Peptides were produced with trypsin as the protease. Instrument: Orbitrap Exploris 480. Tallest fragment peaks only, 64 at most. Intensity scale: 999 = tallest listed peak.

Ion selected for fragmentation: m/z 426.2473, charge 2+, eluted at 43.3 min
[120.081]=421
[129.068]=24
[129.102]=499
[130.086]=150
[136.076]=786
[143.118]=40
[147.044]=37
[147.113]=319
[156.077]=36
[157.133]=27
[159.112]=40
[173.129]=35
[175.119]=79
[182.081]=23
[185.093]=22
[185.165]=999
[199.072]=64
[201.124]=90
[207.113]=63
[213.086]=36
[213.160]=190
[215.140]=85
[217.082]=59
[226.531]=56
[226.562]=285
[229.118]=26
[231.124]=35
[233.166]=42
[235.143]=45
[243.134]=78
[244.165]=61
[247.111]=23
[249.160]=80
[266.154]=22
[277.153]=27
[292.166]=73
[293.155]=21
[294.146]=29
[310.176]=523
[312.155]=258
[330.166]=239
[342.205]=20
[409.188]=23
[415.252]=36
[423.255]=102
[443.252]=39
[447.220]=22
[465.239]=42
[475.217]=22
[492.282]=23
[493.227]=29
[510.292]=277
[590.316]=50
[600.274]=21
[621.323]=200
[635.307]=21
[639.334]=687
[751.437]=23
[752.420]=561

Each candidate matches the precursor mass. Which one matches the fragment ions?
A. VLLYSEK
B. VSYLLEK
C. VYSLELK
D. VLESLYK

Choice D (VLESLYK).

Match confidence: 99%
Fragment assignments: 129.10 y1-H2O; 130.09 y1-NH3; 136.08 imm. Y; 147.11 y1; 173.13 int(SL-CO); 185.17 a2; 199.07 int(ES-H2O); 201.12 int(SL); 213.16 b2; 215.14 int(LE-CO); 217.08 int(ES); 243.13 int(LE); 249.16 int(LY-CO); 277.15 int(LY); 292.17 y2-H2O; 310.18 y2; 312.16 int(LES-H2O); 330.17 int(LES); 342.21 b3; 423.26 y3; 443.25 int(LESL); 492.28 y4-H2O; 493.23 int(ESLY); 510.29 y4; 621.32 y5-H2O; 639.33 y5; 752.42 y6